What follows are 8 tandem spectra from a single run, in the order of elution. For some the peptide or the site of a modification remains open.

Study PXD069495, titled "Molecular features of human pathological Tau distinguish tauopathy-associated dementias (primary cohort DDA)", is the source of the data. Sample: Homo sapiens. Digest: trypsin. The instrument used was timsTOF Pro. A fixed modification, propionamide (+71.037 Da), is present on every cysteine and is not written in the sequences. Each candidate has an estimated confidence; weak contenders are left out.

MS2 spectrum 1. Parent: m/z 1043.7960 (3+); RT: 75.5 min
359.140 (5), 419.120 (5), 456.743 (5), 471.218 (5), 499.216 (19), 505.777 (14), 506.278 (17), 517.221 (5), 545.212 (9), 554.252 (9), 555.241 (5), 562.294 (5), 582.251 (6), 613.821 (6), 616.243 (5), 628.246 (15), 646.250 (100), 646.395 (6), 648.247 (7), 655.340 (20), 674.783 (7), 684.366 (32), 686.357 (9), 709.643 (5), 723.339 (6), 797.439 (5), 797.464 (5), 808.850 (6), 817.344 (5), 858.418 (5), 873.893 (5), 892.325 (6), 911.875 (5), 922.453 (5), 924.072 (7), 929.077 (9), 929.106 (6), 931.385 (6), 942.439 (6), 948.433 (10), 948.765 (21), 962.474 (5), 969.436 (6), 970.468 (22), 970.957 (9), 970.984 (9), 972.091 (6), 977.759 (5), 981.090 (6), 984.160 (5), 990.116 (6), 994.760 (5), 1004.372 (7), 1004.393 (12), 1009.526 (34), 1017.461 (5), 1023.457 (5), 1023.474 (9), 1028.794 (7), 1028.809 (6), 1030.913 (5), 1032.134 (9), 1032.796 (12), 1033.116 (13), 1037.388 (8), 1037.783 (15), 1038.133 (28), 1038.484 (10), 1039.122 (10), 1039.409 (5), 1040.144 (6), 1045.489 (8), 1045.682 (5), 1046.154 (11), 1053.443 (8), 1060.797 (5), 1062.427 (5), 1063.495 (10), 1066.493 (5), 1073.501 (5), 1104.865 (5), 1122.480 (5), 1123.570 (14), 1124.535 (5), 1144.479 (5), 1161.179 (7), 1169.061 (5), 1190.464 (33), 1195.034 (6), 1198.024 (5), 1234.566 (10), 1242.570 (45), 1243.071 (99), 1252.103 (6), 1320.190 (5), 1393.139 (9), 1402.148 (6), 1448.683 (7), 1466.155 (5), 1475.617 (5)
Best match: unidentified

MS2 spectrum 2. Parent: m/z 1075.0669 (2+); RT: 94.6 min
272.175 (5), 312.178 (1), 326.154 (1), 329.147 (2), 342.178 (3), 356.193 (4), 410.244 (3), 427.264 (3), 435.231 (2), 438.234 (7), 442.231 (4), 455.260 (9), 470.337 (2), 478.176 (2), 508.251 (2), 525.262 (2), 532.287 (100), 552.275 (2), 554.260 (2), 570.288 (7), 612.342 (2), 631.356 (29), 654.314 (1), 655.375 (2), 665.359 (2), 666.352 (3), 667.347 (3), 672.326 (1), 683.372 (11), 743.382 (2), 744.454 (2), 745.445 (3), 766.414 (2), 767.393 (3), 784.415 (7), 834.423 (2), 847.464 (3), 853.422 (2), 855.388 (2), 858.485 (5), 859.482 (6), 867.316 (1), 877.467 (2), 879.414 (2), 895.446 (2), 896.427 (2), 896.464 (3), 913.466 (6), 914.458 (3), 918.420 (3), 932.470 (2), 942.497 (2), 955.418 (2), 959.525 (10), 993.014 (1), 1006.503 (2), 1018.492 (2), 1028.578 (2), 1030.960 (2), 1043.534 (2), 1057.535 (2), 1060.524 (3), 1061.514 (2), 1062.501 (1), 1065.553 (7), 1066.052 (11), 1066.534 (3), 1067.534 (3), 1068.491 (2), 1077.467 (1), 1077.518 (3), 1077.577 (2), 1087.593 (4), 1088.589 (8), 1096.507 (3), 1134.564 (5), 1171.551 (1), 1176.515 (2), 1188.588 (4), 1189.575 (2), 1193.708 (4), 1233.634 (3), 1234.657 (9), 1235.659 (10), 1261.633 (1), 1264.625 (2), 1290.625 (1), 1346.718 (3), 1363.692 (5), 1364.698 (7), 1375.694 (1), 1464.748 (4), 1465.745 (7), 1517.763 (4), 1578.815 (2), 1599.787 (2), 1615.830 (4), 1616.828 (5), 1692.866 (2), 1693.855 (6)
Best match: (fo)-LSRADLTEYLSTHYKAPR (very low)
Interpreted peaks: precursor-H2O²⁺ = 1066.052, y8 = 959.525, y10 = 1235.659, y11 = 1364.698, y12 = 1465.745, y14 = 1693.855, y2 = 272.175, b8 = 914.458, b9 = 1077.518, b6-H2O = 666.352, b6-NH3 = 667.347, b7-H2O = 767.393, b8-H2O = 896.464, precursor-NH3²⁺ = 1066.534, y13 = 1578.815, b5-NH3 = 554.260, y8-NH3 = 942.497, b15-NH3²⁺ = 895.446

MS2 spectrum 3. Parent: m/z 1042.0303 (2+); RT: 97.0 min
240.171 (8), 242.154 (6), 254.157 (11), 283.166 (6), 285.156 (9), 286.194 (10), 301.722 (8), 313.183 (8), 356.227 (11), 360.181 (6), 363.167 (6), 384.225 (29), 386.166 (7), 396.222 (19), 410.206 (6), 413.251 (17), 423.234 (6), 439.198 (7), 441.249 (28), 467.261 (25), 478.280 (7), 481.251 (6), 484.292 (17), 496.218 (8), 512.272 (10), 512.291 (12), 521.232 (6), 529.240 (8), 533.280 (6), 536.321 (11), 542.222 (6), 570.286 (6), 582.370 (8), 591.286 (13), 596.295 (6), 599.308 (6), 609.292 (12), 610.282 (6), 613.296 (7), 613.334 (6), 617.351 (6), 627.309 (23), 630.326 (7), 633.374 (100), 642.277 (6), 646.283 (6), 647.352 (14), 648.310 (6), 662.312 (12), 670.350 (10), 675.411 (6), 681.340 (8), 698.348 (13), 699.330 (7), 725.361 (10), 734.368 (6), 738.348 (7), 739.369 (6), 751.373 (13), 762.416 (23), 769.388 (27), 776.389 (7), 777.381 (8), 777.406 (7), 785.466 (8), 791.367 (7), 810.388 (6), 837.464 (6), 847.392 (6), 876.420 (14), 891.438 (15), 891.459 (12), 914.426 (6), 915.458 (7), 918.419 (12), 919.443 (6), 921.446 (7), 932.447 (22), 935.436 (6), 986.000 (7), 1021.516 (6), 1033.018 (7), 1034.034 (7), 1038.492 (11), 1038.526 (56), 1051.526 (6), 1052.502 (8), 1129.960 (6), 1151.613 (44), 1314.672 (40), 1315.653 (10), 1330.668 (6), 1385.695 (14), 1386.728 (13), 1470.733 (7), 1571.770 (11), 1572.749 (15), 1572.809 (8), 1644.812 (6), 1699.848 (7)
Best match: AGLAAGADAAYIFEEPFTIR (high)
PTMs: none
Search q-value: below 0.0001
Protein's organism: Homo sapiens
Interpreted peaks: y5 = 633.374, y8 = 1038.526, y9 = 1151.613, y10 = 1314.672, b5 = 384.225, b6 = 441.249, b10 = 769.388, b8 = 627.309, y6 = 762.416, b11 = 932.447, a6 = 413.251, a7 = 484.292, y11 = 1385.695, b10-H2O = 751.373, b9 = 698.348, b8-H2O = 609.292, b7 = 512.291, y7 = 891.459, y13 = 1571.770, y4 = 536.321, a5 = 356.227, a9 = 670.350, y13-H2O²⁺ = 777.381, b4 = 313.183, y17²⁺ = 921.446, y15 = 1699.848, precursor-H2O²⁺ = 1033.018, b11-H2O = 914.426, b3 = 242.154, b6-H2O = 423.234

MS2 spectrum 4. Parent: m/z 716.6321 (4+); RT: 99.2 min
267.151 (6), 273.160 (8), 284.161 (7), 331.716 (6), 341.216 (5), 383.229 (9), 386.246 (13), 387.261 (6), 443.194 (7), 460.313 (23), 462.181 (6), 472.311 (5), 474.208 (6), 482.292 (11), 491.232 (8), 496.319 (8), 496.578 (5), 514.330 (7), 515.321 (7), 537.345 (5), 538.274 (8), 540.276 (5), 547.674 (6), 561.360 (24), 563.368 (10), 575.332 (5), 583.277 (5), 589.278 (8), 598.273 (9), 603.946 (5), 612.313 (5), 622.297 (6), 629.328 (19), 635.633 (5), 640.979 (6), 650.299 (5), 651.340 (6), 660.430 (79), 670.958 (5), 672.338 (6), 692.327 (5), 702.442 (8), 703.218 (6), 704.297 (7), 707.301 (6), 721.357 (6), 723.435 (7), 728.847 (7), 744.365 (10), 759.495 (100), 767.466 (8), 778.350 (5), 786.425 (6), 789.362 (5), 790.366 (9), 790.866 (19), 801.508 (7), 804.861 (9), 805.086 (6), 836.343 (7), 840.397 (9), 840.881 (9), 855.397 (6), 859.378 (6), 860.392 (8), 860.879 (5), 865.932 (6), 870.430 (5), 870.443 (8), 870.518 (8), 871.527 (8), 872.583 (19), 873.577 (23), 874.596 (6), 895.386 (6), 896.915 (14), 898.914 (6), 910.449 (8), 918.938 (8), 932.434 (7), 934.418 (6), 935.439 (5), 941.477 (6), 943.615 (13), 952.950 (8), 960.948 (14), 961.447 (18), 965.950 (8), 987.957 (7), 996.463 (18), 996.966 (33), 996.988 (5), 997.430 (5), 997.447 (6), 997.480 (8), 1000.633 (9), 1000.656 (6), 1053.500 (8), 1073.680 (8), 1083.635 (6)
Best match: (fo)-LFLNEDDKPHNPMVNAGAIVVTSLIK (very low)
Interpreted peaks: y7 = 759.495, y6 = 660.430, b18²⁺ M+1 = 996.966, y5 = 561.360, y4 = 460.313, y8 = 872.583, b17²⁺ M+1 = 961.447, b18²⁺ = 996.463, b15²⁺ = 896.915, b17²⁺ = 960.948, y9 = 943.615, b13²⁺ = 790.366, y10 = 1000.633, b15³⁺ = 598.273, b18-NH3²⁺ = 987.957, b16²⁺ = 932.434, y9²⁺ = 472.311, internal GAIV = 341.216

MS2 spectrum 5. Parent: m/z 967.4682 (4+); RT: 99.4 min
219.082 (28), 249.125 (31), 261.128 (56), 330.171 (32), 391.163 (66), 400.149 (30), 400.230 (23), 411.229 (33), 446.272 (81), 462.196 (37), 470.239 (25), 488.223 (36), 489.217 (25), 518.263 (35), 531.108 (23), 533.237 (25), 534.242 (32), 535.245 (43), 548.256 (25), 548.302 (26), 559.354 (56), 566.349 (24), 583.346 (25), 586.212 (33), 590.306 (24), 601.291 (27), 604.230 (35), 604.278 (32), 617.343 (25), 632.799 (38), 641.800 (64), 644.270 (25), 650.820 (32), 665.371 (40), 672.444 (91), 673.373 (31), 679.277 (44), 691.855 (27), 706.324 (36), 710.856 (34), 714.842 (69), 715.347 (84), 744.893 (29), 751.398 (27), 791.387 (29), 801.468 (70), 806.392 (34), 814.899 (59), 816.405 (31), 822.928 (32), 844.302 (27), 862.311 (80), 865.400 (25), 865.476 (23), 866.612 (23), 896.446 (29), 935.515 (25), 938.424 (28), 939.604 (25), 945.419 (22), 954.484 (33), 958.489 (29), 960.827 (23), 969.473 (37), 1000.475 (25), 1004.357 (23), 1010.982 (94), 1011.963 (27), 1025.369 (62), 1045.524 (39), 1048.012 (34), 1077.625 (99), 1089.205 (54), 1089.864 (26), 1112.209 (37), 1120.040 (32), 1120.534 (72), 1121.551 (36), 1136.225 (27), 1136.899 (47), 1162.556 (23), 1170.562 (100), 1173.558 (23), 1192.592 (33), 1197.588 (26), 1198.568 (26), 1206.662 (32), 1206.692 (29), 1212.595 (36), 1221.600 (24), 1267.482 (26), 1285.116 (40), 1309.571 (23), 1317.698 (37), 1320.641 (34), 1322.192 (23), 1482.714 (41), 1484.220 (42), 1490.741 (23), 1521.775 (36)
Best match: FENAAAGNKPEAVEVTFADFDGVLYHISNPN(deam)GDKTK (medium); alternatively FENAAAGNKPEAVEVTFADFDGVLYHISN(deam)PNGDKTK (very low)
Protein's organism: Homo sapiens
Interpreted peaks, assuming the first: y21²⁺ = 1170.562, y18²⁺ = 1010.982, b14²⁺ M+1 = 715.347, y20²⁺ M+1 = 1120.534, b14²⁺ = 714.842, b3 = 391.163, b13-NH3²⁺ = 641.800, b16²⁺ = 814.899, y27²⁺ = 1482.714, b4 = 462.196, b27³⁺ = 969.473, y31³⁺ = 1112.209, b14-NH3²⁺ = 706.324, b16-NH3²⁺ = 806.392, b6 = 604.278, y20²⁺ = 1120.040, a2 = 249.125, y34³⁺ = 1197.588, y5 = 548.302, b10 = 1000.475, b5 = 533.237, b7-NH3 = 644.270

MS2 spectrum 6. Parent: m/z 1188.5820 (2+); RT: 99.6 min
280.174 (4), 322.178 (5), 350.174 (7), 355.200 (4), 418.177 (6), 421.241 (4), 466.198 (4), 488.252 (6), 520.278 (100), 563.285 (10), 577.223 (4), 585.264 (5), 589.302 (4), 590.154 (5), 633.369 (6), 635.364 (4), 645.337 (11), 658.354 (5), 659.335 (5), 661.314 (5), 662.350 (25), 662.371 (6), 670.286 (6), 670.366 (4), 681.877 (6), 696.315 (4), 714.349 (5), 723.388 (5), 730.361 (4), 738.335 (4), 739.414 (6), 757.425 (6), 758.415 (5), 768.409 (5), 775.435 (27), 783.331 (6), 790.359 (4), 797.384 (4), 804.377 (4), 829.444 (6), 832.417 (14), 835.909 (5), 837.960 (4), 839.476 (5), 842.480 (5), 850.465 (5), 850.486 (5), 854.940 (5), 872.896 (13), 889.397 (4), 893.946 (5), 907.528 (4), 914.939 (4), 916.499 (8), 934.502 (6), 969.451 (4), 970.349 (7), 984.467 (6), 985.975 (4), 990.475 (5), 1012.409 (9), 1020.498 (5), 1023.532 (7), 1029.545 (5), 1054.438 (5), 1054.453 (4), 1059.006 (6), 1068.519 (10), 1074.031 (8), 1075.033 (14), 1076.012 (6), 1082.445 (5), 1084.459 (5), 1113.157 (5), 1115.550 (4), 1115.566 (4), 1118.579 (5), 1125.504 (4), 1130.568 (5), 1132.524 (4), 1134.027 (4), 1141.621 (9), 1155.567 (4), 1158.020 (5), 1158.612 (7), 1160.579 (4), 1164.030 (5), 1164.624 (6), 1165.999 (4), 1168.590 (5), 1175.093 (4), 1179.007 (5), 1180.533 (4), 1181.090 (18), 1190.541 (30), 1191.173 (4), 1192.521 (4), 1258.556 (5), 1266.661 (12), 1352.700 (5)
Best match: TTFVNVIASGQFSEDM(ox)IPTVGF (fairly high)
PTMs: oxidation on M16
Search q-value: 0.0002
Protein's organism: Homo sapiens
Interpreted peaks: y5 = 520.278, b7 = 775.435, b6 = 662.350, b6-NH3 = 645.337, b5 = 563.285, b3 = 350.174, b7-H2O = 757.425, b8-NH3 = 829.444, y6 = 633.369, b11 = 1118.579, y11 = 1258.556, b7-NH3 = 758.415, y3 = 322.178, b13 = 1352.700, internal PTVG = 355.200

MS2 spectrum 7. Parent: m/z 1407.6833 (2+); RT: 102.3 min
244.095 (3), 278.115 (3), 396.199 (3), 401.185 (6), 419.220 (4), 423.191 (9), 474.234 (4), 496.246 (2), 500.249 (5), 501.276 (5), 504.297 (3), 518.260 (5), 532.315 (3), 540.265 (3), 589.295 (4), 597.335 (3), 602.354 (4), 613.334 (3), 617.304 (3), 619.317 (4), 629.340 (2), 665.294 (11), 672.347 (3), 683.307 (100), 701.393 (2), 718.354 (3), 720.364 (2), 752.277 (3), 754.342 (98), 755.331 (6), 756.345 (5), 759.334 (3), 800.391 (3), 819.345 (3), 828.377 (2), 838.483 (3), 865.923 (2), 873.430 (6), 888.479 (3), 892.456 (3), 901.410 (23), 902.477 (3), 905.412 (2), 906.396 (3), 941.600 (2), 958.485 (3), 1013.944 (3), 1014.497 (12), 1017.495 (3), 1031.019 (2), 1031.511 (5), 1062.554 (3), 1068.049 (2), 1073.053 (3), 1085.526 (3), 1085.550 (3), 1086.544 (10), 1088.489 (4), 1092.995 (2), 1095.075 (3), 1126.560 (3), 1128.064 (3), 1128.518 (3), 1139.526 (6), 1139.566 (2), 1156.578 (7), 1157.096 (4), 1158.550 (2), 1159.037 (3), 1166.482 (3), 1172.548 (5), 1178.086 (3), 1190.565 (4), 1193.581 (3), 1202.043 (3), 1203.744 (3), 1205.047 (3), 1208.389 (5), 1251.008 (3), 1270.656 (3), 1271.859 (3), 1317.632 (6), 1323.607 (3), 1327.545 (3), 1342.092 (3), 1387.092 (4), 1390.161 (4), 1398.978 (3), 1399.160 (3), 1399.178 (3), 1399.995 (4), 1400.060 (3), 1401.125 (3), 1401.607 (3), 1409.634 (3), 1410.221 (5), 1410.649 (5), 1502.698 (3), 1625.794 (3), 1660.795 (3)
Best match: IFVGNVDGADTTPEELAALFAPYGTVM(ox) (fairly high); alternatively IFVGNVDGADTTPEELAALFAP(ox)YGTVM (very low)
PTMs: oxidation on M27
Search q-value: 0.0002
Protein's organism: Homo sapiens
Interpreted peaks, assuming the first: y6 = 683.307, y7 = 754.342, y8 = 901.410, y9 = 1014.497, y6-H2O = 665.294, y4 = 423.191, y11 = 1156.578, b9 = 873.430, b12-H2O = 1172.548, internal PYGTV = 518.260, b12 = 1190.565, y10 = 1085.526, internal PEELA = 540.265, precursor-NH3²⁺ = 1399.160, b6-NH3 = 613.334

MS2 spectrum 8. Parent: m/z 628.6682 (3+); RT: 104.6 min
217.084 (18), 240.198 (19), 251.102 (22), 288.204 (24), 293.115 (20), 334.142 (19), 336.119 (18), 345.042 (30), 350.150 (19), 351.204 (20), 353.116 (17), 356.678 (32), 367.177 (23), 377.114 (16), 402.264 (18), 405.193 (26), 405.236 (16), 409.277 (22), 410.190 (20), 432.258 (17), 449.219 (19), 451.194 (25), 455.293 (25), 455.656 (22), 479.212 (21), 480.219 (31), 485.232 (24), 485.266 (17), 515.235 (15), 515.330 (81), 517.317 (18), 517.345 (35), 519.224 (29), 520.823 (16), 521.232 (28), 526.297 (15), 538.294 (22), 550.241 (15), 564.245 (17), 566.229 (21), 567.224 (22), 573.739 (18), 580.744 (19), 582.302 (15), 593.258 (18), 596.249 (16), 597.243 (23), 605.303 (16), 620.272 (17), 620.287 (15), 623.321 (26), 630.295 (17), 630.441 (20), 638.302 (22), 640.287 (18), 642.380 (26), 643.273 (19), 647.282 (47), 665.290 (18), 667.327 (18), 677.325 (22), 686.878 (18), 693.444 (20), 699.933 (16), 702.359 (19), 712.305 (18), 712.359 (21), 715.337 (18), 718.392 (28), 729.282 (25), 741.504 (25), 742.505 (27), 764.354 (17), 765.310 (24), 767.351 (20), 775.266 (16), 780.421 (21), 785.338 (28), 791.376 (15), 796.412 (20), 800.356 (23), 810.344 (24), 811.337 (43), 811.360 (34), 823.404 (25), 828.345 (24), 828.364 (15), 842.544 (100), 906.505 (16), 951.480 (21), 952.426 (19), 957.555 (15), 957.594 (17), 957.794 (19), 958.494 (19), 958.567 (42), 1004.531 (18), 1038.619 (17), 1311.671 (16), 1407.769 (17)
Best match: VDYTWYVDTILNLIR (high)
PTMs: none
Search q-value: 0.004
Protein's organism: Homo sapiens
Interpreted peaks: y7 = 842.544, y4 = 515.330, b5-H2O = 647.282, y6 = 741.504, y2 = 288.204, b6-H2O = 810.344, a6 = 800.356, b4 = 479.212, b5 = 665.290, y9-H2O = 1038.619, b6 = 828.364, y8 = 957.555